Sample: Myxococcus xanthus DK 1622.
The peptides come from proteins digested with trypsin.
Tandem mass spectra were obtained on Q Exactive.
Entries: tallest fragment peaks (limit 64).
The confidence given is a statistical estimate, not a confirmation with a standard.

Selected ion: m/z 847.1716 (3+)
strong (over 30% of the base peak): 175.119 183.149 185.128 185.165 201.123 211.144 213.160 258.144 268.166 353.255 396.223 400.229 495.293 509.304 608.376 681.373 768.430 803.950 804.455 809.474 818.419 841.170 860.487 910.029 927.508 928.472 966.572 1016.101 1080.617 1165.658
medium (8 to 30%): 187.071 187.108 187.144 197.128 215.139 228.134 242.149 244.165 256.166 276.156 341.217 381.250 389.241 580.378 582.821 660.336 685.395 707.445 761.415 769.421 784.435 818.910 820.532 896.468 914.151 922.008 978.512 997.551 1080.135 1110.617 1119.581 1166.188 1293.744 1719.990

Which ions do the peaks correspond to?
966.572 = y18++; 268.166 = b3+; 860.487 = y16++; 910.029 = y17++; 804.455 = y15++ M+1; 396.223 = PGLQ internal; 1016.101 = y19++; 809.474 = y23+++; 495.293 = PGLQV internal; 183.149 = a2+; 803.950 = y15++; 353.255 = a4+; 608.376 = b6+; 841.170 = parent-H2O+++; 258.144 = y2-H2O+; 211.144 = b2+; 927.508 = y8+; 768.430 = y14++; 509.304 = b5+; 276.156 = y2+; 341.217 = LQV internal; 1293.744 = y11+; 242.149 = LAG internal; 1080.135 = y20++; 389.241 = y3+; 1719.990 = y16+; 820.532 = b8+; 381.250 = b4+

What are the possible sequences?
- LPGLQVLVLAGGQPIRPQLEALEK | high